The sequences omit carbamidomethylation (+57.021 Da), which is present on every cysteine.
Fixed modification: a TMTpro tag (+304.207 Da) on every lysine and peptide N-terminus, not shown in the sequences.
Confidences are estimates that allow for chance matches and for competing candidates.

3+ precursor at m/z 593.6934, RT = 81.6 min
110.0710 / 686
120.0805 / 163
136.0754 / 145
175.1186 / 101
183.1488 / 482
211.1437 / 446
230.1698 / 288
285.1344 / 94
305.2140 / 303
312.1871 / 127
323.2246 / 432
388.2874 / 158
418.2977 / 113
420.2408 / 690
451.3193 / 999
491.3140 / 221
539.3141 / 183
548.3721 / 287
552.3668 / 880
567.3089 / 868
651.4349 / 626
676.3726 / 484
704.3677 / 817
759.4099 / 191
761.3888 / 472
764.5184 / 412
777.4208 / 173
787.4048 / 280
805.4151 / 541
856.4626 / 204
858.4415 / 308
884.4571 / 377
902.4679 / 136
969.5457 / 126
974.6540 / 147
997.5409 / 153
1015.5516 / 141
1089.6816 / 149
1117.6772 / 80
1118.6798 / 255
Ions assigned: 451.3193 -> y1, 552.3668 -> y2, 651.4349 -> y3, 764.5184 -> y4, 974.6540 -> y6, 420.2408 -> b1, 567.3089 -> b2, 704.3677 -> b3, 805.4151 -> b4, 902.4679 -> b5, 1015.5516 -> b6, 787.4048 -> b4-18, 884.4571 -> b5-18, 997.5409 -> b6-18, 539.3141 -> a2, 676.3726 -> a3, 777.4208 -> a4, 183.1488 -> internal PI-28, 211.1437 -> internal PI, 285.1344 -> internal FH, 110.0710 -> imm(H), 120.0805 -> imm(F), 305.2140 -> intact tag
Likeliest peptide: DFHTPIIVTK (99%)
Modifications: only the fixed ones | Elemental formula: C71[13C]14H137N15[15N]4O21 | Theoretical neutral mass: 1778.0588 Da | Precursor mass error: -0.2 ppm | Explained intensity: 73% | Bonds covered: 9 of 9 | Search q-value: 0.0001 | Source protein: PDZ and LIM domain protein 2 (Pdlim2, Q8R1G6) | Species: Mus musculus | Measured neutral mass: 1778.058 Da

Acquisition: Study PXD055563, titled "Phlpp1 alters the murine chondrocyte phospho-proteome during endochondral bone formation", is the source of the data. The sample comes from Mus musculus. The sample: material: chondrocytes; extract: total protein (unenriched); fraction: 12. The protease here was trypsin. The measurements were made on Orbitrap Fusion Lumos.